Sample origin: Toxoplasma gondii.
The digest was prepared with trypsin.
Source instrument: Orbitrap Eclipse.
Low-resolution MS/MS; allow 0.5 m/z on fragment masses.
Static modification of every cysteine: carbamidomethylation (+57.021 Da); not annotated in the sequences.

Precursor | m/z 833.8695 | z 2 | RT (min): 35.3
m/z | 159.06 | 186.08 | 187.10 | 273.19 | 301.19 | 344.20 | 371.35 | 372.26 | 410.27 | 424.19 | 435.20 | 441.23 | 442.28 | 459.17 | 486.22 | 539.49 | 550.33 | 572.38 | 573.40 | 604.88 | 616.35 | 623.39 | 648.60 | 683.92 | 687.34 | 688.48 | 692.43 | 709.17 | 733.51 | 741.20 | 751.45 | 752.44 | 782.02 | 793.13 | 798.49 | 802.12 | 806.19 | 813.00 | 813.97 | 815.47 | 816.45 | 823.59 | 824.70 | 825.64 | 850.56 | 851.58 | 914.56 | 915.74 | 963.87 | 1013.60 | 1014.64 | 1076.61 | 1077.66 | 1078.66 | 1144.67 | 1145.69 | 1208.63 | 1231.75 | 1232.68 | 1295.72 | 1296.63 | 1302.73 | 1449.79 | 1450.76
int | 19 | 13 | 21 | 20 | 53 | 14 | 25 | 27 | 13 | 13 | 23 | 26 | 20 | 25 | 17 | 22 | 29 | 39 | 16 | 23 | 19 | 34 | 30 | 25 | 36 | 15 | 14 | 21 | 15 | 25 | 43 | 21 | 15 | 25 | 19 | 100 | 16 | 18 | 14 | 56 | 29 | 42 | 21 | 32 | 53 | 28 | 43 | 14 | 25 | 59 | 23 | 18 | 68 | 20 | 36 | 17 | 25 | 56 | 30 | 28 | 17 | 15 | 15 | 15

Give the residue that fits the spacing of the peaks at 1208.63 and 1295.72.
The gap amounts to 87.09; the matching residue is serine (S) at residue mass 87.03.

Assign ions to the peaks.
435.20 (y3 +IM(+15.99)R) | 550.33 (y4 +D) | 687.34 (y5 +H) | 815.47 (y6 +Q) | 914.56 (y7 +V) | 1077.66 (y8 +Y) | 539.49 (y8^2+) | 1208.63 (y9 +M) | 604.88 (y9^2+) | 1295.72 (y10 +S) | 648.60 (y10^2+) | 683.92 (y11^2+ +A) | 741.20 (y12^2+ +N) | 187.10 (b2 +DA) | 301.19 (b3 +N) | 372.26 (b4 +A) | 459.17 (b5 +S) | 798.49 (y6-NH3) | 441.23 (b5-H2O) | 572.38 (b6-H2O) | 159.06 (a2) | 273.19 (a3) | 344.20 (a4) | 573.40 (b6-H2O iso1) | 688.48 (y5 iso1) | 816.45 (y6 iso1) | 915.74 (y7 iso1) | 1078.66 (y8 iso1) | 1296.63 (y10 iso1)

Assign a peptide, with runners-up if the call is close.
DANASMYVQHDIM(+15.99)R, 0.99